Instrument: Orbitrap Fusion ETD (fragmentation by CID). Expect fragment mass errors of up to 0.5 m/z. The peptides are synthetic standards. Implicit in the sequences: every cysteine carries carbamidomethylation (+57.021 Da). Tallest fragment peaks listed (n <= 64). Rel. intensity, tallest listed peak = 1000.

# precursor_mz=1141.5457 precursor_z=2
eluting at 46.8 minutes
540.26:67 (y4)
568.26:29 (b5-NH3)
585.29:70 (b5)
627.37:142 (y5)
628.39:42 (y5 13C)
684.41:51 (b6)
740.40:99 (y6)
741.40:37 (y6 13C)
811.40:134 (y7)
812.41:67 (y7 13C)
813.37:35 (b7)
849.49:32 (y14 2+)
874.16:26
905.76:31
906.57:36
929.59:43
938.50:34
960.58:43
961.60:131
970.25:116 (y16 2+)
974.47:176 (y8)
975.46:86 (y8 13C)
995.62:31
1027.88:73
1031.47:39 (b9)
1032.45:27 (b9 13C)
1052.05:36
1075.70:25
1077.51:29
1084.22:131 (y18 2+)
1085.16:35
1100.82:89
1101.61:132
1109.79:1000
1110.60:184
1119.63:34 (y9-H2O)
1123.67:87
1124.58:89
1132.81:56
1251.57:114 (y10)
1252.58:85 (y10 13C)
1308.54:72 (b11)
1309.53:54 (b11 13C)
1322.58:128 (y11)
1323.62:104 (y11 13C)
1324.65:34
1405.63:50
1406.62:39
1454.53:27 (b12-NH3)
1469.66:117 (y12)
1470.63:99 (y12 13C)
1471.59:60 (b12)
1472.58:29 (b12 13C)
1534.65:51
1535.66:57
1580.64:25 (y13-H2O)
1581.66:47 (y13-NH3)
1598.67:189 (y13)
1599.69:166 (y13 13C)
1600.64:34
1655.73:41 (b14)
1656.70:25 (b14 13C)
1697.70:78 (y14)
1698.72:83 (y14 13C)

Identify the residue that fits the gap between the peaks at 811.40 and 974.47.
That is a gap of 163.07, so it matches tyrosine (Y) (residue mass 163.06).

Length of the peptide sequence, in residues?
Number of residues: 19.

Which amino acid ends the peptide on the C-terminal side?
Lysine (K)

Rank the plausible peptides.
1. DLDQLVEM[Oxidation]ANYYALSHQQK (99%)

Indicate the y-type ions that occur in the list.
y4, y5, y6, y7, y8, y10, y11, y12, y13, y14, y16 and y18.

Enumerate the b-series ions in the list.
b5, b6, b7, b9, b11, b12 and b14.

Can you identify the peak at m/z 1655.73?
At m/z 1655.73: b14, corresponding to the first 14 residues (DLDQLVEMANYYAL), charge 1+.